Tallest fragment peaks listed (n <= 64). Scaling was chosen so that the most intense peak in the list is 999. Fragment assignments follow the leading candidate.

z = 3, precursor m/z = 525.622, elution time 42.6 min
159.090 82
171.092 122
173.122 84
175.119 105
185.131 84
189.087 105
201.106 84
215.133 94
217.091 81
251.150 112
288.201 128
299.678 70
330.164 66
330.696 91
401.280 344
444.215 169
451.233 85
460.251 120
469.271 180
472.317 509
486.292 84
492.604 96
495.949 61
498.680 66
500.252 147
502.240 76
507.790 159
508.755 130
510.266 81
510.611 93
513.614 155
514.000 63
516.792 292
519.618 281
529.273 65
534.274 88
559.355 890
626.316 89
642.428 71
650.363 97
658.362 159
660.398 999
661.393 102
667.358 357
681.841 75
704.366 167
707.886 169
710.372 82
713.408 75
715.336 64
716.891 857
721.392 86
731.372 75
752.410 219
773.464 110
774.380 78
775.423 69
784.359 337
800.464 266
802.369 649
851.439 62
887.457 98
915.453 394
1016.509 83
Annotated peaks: 175.119 -> y1 +R, 288.201 -> y2 +L, 559.355 -> y5 +SAL, 660.398 -> y6 +T, 667.358 -> y12++, 716.891 -> y13++ +V, 752.410 -> y14++ +A, 715.336 -> b7, 802.369 -> b8 +S, 915.453 -> b9 +L, 1016.509 -> b10 +T, 508.755 -> b10++, 707.886 -> y13-H2O++, 784.359 -> b8-H2O, 887.457 -> a9, 519.618 -> p-H2O+++, 189.087 -> TS internal
Best match: AAVDRDSSLTSALLR (0.99)
Molecular formula: C65H115N21O24
Calculated mass: 1573.8424 Da
Share of listed intensity explained: 51%
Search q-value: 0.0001
Precursor neutral mass: 1573.844 Da

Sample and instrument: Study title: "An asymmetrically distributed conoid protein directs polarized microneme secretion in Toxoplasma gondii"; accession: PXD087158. Taxon: Toxoplasma gondii ME49. Proximity-labelling proteomics in Toxoplasma gondii to map protein neighbourhoods of the inner conoid. CF5-TurboID samples were compared with cytosolic TurboID controls, and N- and C-terminal ICAT TurboID fusions were compared with matching controls, with two to three biological replicates each. Conditions of this sample: extract: streptavidin enrichment of biotinylated proteins, in-gel tryptic digest. The digestion used trypsin.